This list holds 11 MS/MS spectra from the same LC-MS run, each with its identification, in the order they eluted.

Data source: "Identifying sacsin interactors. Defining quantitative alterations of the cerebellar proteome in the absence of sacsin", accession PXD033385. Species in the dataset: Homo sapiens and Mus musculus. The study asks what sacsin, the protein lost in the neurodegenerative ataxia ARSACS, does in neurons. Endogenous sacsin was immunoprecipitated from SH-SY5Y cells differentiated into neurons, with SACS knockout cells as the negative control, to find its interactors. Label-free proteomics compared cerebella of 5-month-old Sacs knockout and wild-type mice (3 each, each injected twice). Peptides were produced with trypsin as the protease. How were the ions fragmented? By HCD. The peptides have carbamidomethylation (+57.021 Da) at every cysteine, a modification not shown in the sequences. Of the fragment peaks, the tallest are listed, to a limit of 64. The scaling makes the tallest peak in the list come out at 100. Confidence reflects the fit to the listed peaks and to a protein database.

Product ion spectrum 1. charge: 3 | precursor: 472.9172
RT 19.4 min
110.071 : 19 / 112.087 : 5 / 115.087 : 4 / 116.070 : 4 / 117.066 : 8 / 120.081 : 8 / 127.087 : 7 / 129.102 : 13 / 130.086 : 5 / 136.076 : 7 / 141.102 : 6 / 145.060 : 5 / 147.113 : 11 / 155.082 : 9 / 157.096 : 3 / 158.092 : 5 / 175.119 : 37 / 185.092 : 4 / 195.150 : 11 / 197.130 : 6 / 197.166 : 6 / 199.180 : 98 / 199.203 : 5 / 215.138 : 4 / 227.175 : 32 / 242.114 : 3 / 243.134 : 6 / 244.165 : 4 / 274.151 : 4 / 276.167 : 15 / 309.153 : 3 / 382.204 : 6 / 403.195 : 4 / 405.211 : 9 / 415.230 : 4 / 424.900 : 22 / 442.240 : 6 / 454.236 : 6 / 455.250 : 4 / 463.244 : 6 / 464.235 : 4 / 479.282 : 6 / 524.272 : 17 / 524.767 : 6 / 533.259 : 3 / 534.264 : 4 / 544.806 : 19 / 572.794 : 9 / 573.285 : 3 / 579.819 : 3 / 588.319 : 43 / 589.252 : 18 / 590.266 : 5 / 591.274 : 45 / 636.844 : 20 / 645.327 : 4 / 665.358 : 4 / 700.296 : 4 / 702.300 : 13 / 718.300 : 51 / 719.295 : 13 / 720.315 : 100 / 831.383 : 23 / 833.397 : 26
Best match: SGPSMSSLRPNRK [very likely]
Precursor error: -0.4 ppm
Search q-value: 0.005
Matched peaks:
ion	m/z
y1	147.113
y8^2	479.282
y9^2	544.806
y10^2	588.319
y11^2	636.844
y11^3	424.900
y12^2	665.358
b2	145.060
b3	242.114
y1-H2O	129.102
y1-NH3	130.086
a2	117.066
R-NH3 immonium	112.087
Looks chimeric with: LLEGEETR, charge 2, m/z 473.74; its peaks: y1 175.119, b2 227.175, y2 276.167, y3 405.211, y5 591.274, y6 720.315, y7 833.397

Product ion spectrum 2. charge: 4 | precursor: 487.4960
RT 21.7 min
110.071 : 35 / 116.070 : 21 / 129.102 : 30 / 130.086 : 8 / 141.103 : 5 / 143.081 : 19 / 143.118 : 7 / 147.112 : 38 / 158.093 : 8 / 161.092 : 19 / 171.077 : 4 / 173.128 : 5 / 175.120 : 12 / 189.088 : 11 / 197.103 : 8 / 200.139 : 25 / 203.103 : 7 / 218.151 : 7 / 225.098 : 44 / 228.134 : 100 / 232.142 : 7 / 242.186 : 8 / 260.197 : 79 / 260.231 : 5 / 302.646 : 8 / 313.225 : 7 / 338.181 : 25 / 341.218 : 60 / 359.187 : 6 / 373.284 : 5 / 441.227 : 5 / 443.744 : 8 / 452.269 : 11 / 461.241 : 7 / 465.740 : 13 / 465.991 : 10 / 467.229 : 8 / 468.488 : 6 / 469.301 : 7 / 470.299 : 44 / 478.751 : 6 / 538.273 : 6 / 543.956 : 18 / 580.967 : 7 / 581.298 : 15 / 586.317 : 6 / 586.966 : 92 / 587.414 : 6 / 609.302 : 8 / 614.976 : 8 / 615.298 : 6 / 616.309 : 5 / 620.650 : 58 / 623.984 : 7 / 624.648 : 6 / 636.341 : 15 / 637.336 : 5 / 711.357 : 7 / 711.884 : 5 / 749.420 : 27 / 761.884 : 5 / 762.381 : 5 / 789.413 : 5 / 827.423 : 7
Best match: STEAIRASREEIHEYR [near certain]
Precursor error: -2.9 ppm
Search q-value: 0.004
Matched peaks:
ion	m/z
y1	175.120
y2	338.181
y3	467.229
y4^2	302.646
y5^2	359.187
y13^3	543.956
y14^3	586.966
y15^3	620.650
y15^4	465.740
b2	189.088
y1-NH3	158.093
b2-H2O	171.077
a2	161.092
H immonium	110.071
y15^4 13C	465.991

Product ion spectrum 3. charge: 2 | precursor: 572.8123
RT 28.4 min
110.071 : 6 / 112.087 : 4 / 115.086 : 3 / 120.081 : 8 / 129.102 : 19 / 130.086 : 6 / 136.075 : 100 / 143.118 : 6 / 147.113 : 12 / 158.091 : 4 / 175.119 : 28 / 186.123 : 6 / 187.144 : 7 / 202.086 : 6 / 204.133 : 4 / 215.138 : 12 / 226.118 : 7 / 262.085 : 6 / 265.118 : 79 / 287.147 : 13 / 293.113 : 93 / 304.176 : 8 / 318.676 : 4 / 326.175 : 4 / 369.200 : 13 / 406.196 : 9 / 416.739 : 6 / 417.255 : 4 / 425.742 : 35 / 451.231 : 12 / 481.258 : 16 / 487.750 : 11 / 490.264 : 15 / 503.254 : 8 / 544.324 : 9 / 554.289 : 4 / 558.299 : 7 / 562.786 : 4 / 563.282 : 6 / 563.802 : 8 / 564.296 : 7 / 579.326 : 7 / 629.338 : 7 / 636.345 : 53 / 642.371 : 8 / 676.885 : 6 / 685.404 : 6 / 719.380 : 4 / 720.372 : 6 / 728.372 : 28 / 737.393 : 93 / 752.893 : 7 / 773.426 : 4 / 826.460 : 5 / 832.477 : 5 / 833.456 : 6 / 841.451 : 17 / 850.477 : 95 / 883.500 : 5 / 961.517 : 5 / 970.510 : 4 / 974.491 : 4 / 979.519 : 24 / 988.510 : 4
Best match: FRLPQPSSGR [very likely]
Precursor error: -4.2 ppm
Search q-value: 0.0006
Organism: Mus musculus
Matched peaks:
ion	m/z
y1	175.119
y5	503.254
y7	728.372
y8	841.451
b2	304.176
b3	417.255
b5	642.371
b7	826.460
b9	970.510
y1-NH3	158.091
b2-NH3	287.147
precursor-NH3^2	564.296
R-NH3 immonium	112.087
F immonium	120.081
Looks chimeric with: YELTGKFER, charge 2, m/z 571.80; its peaks: b2 293.113, b3 406.196, y3 451.231, y4 579.326, y5 636.345, y6 737.393, y7 850.477, y8 979.519

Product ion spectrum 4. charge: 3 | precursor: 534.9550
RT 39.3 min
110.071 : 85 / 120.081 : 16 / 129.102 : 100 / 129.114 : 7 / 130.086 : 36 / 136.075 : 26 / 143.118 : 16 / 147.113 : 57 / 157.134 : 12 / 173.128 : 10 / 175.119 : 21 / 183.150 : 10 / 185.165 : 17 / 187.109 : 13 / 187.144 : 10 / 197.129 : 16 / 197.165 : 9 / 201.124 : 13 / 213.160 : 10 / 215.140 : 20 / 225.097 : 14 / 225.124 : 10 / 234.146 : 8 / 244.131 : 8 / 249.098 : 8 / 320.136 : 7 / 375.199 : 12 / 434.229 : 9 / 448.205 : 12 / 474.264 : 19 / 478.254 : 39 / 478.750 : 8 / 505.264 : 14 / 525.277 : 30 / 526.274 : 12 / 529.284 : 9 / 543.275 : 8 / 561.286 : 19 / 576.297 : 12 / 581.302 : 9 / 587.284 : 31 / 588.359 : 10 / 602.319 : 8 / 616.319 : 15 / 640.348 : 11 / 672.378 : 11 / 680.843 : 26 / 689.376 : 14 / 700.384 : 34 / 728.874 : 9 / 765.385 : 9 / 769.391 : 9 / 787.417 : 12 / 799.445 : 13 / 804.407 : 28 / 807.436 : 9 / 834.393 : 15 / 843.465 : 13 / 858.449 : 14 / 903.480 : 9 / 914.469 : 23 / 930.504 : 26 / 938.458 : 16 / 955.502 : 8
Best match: ERLGMIVDKIDADK [very likely]
Precursor error: -0.9 ppm
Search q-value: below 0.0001
Matched peaks:
ion	m/z
y1	147.113
y4	448.205
y5	561.286
y6	689.376
y7	804.407
y8	903.480
b6	700.384
b7	799.445
b8	914.469
b13^2	728.874
y1-H2O	129.102
y1-NH3	130.086
y2-H2O	244.131
y5-H2O	543.275
precursor-NH3^3	529.284
R immonium	129.114

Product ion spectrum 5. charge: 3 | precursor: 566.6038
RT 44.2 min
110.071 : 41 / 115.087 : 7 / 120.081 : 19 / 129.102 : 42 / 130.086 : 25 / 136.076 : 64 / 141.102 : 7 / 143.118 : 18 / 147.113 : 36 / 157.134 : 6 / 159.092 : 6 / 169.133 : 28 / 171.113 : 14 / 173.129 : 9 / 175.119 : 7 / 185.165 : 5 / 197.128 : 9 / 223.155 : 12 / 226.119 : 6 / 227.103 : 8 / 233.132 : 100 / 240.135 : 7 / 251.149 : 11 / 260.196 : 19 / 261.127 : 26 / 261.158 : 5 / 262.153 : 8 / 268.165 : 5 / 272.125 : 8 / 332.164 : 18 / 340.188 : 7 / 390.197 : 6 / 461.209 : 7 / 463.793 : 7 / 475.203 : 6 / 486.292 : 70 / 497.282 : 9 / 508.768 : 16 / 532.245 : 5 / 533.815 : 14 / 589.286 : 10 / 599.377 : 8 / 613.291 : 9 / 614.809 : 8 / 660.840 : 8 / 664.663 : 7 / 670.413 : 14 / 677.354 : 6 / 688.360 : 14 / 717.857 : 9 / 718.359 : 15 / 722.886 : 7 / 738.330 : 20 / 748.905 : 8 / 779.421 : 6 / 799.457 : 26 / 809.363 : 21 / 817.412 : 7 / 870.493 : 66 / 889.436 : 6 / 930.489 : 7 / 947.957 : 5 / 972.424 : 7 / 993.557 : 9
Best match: AALNGADIYAGCCTLK [very likely]
Precursor error: -1.0 ppm
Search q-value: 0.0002
Matched peaks:
ion	m/z
y1	147.113
y2	260.196
y6	738.330
y7	809.363
y8	972.424
b7	613.291
b9	889.436
y1-H2O	129.102
y1-NH3	130.086
a2	115.087
Y immonium	136.076
Looks chimeric with: M[+15.9949]IAEAIPELK, charge 2, m/z 565.81; its peaks: b2 261.127, b3 332.164, y4 486.292, b5 532.245, y5 599.377, y6 670.413, y7 799.457, y8 870.493

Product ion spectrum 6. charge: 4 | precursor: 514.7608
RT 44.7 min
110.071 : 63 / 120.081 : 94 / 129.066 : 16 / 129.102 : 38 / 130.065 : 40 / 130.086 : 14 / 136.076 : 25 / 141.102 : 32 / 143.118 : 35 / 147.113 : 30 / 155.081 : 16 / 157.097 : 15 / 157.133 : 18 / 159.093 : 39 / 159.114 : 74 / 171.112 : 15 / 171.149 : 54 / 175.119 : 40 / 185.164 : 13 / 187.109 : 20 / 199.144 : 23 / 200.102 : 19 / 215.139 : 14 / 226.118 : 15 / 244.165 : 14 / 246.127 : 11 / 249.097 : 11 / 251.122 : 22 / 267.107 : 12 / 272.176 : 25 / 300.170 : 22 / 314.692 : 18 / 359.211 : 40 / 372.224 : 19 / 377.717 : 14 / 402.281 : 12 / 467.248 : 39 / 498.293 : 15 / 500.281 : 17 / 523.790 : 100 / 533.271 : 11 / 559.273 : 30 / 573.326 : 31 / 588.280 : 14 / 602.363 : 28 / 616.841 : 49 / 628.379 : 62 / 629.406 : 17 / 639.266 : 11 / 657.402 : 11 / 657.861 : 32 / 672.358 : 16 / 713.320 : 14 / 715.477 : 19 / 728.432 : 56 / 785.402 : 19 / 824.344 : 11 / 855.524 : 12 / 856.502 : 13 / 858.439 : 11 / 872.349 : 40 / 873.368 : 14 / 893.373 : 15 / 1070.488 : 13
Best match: SVEHADGQSVLTDSLWRR [very likely]
Precursor error: +0.4 ppm
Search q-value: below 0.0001
Matched peaks:
ion	m/z
y1	175.119
y5^2	359.211
y7^2	467.248
y8^2	523.790
y9^2	573.326
y10^2	616.841
b2	187.109
b6	639.266
b8	824.344
y11-NH3^2	672.358
b9-H2O	893.373
a2	159.114
H immonium	110.071
W immonium	159.093

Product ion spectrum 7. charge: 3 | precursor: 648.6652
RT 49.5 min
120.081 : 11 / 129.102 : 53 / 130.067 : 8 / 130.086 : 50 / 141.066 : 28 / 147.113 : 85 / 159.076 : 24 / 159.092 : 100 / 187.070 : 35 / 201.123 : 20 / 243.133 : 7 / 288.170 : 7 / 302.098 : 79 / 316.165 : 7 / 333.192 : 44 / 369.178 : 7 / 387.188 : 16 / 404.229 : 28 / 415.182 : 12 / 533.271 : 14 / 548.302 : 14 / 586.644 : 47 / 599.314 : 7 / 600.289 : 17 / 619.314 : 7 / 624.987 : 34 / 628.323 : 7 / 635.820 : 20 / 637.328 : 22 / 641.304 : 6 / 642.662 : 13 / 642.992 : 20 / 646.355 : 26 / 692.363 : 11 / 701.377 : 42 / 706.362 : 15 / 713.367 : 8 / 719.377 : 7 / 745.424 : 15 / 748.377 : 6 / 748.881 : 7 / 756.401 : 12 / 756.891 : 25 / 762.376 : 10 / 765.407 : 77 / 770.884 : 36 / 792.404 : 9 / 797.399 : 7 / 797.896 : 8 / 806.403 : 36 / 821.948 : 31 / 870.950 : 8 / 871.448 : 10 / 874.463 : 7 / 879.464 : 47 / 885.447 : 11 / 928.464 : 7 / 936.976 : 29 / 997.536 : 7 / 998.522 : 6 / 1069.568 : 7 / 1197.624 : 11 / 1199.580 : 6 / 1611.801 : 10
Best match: ADDIQKRENEVLEAWK [near certain]
Precursor error: -0.6 ppm
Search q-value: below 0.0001
Matched peaks:
ion	m/z
y1	147.113
y2	333.192
y3	404.229
y4	533.271
y5	646.355
y6	745.424
y7	874.463
y10^2	637.328
y11^2	701.377
y12^2	765.407
y13^2	821.948
y13^3	548.302
y14^2	879.464
y14^3	586.644
y15^2	936.976
y15^3	624.987
b2	187.070
b3	302.098
b4	415.182
b10^2	600.289
b12^2	706.362
b13^2	770.884
b14	1611.801
b14^2	806.403
y1-H2O	129.102
y1-NH3	130.086
y2-NH3	316.165
y10-H2O^2	628.323
y12-H2O^2	756.401
y12-NH3^2	756.891
y14-NH3^2	870.950
y15-NH3^2	928.464
b11-NH3^2	641.304
b13-NH3^2	762.376
b14-H2O^2	797.399
b14-NH3^2	797.896
a2	159.076
a4	387.188
precursor-H2O^3	642.662
precursor-NH3^3	642.992
internal LE	243.133
W immonium	159.092
y14-NH3^2 13C	871.448

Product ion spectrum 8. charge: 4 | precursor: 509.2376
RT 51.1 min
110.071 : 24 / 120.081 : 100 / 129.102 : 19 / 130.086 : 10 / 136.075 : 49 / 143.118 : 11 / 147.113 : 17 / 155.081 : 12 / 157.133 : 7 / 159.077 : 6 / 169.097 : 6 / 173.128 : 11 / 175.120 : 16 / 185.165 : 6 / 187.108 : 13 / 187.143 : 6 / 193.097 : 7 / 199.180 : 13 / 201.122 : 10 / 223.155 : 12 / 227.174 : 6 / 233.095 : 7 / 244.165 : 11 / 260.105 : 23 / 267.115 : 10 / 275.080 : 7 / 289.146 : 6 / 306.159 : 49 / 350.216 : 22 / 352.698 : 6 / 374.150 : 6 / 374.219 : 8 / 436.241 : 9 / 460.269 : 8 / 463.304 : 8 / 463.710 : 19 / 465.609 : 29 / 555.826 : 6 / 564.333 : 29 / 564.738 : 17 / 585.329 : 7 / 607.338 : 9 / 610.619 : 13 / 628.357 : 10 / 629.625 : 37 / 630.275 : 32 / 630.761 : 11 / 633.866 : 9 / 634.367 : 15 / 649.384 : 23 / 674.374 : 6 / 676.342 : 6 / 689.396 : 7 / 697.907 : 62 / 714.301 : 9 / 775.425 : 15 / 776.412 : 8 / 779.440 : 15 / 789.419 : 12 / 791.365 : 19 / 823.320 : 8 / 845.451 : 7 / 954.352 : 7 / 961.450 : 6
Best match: FGVRFPAMSDAYDRDMR [near certain]
Precursor error: -1.7 ppm
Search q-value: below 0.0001
Matched peaks:
ion	m/z
y1	175.120
y2	306.159
y4^2	289.146
y4^3	193.097
y7^2	463.710
y9^2	564.738
y12^2	714.301
y15^3	610.619
y16^3	629.625
b4	460.269
b5	607.338
b6^2	352.698
b7	775.425
F immonium	120.081
Y immonium	136.075

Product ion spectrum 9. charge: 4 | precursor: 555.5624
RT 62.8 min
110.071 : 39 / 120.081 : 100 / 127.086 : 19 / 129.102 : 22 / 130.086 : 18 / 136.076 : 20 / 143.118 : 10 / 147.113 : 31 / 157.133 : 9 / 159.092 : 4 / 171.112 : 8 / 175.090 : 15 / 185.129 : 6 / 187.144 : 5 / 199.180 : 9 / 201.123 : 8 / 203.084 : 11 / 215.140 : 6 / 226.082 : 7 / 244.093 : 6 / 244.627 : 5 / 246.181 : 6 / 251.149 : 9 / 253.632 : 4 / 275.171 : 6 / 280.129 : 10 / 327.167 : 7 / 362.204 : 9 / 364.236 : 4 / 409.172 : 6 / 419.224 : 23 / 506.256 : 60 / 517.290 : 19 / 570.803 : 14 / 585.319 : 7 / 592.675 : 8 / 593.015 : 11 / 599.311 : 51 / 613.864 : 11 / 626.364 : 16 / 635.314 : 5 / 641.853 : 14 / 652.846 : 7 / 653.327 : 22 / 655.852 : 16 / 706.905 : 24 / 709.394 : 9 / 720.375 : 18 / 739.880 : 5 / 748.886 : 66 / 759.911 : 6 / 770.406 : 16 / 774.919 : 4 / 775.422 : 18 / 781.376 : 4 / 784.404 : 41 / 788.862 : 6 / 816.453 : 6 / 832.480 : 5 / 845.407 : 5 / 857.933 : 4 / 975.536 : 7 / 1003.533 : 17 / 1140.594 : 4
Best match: ENVTLLHWAAINNRIDLVK [very likely]
Precursor error: -0.8 ppm
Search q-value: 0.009
Matched peaks:
ion	m/z
y1	147.113
y2	246.181
y11^2	613.864
y12^2	706.905
y13^3	517.290
y15^3	592.675
y16^3	626.364
b2	244.093
y1-H2O	129.102
y1-NH3	130.086
b2-H2O	226.082
internal LLH	364.236
H immonium	110.071
W immonium	159.092
y15^3 13C	593.015

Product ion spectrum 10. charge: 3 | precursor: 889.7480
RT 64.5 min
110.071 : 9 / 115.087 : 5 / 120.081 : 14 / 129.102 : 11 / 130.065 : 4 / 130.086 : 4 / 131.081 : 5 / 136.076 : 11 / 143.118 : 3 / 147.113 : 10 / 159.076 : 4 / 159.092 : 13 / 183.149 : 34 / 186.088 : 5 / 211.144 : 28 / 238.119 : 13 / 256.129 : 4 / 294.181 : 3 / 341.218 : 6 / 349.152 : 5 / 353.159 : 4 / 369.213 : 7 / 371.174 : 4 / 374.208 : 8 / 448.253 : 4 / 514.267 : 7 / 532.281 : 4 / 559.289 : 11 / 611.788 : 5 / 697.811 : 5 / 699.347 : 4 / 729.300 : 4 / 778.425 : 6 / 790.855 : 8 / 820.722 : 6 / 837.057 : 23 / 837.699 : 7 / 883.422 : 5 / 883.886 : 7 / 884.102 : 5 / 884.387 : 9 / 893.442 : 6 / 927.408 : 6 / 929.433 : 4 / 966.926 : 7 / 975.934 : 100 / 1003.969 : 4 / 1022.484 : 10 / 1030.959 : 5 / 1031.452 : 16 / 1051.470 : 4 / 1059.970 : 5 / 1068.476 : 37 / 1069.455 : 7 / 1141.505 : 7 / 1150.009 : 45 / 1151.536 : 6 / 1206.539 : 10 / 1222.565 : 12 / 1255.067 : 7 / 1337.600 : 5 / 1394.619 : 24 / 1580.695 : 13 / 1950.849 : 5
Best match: GTPLYGQPSWWGDAEEDEQRAFK [very likely]
Precursor error: +6.9 ppm
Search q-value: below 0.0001
Organism: Mus musculus
Matched peaks:
ion	m/z
y1	147.113
y2	294.181
y6	778.425
y7	893.442
y8	1022.484
y9	1151.536
y10	1222.565
y10^2	611.788
y11	1337.600
y12	1394.619
y12^2	697.811
y13	1580.695
y13^2	790.855
y14^2	883.886
y15^2	927.408
y16	1950.849
y16^2	975.934
y18^2	1068.476
y19^2	1150.009
y20^2	1206.539
y21^2	1255.067
y21^3	837.057
b2	159.076
b3	256.129
b4	369.213
b5	532.281
y1-H2O	129.102
y1-NH3	130.086
y16-H2O^2	966.926
y17-H2O^2	1030.959
y17-NH3^2	1031.452
y18-NH3^2	1059.970
y19-NH3^2	1141.505
b3-H2O	238.119
b5-H2O	514.267
b7-H2O	699.347
b9-H2O	883.422
a2	131.081
a4	341.218
internal PL-CO	183.149
internal GQ	186.088
internal PL	211.144
internal YGQ	349.152
internal PSW-H2O	353.159
internal PSW	371.174
internal PLY	374.208
internal PLYGQ	559.289
internal PSWWGD	729.300
F immonium	120.081
Y immonium	136.076
W immonium	159.092
y14^2 13C	884.387

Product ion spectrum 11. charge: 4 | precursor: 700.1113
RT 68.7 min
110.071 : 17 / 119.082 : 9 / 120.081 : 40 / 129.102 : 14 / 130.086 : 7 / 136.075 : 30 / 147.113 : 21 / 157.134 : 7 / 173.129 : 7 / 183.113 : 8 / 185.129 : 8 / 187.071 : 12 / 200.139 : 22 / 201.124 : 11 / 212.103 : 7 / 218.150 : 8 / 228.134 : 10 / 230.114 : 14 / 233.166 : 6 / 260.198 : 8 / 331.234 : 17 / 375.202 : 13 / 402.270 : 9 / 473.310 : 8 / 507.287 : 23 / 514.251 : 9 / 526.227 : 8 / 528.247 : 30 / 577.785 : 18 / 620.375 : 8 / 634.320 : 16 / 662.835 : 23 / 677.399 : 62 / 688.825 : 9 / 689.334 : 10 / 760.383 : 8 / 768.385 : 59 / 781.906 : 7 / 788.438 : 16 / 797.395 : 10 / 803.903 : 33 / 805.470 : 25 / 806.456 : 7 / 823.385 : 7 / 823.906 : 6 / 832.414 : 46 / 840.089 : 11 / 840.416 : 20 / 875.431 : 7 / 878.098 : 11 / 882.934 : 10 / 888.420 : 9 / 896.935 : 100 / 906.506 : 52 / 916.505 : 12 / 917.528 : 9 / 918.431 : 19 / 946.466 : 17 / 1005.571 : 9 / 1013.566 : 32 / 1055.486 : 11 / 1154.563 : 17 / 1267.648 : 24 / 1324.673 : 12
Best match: DDERVVGFHVLGPNAGEVTQGFAAALK [near certain]
Precursor error: -1.2 ppm
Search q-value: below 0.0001
Organism: Mus musculus
Matched peaks:
ion	m/z
y1	147.113
y2	260.198
y3	331.234
y4	402.270
y5	473.310
y6	620.375
y7	677.399
y8	805.470
y9	906.506
y10	1005.571
b8	918.431
b9	1055.486
b9^2	528.247
b10	1154.563
b10^2	577.785
b11	1267.648
b11^2	634.320
b12	1324.673
b12^2	662.835
b14^2	768.385
b15^2	803.903
b16^2	832.414
b17^2	896.935
b18^2	946.466
y1-H2O	129.102
y1-NH3	130.086
y8-NH3	788.438
b16-NH3^2	823.906
b17-NH3^2	888.420
internal AL-CO	157.134
internal VT-CO	173.129
internal VT-H2O	183.113
internal AL	185.129
internal GE	187.071
internal VT	201.124
internal PN	212.103
internal TQ	230.114
H immonium	110.071
F immonium	120.081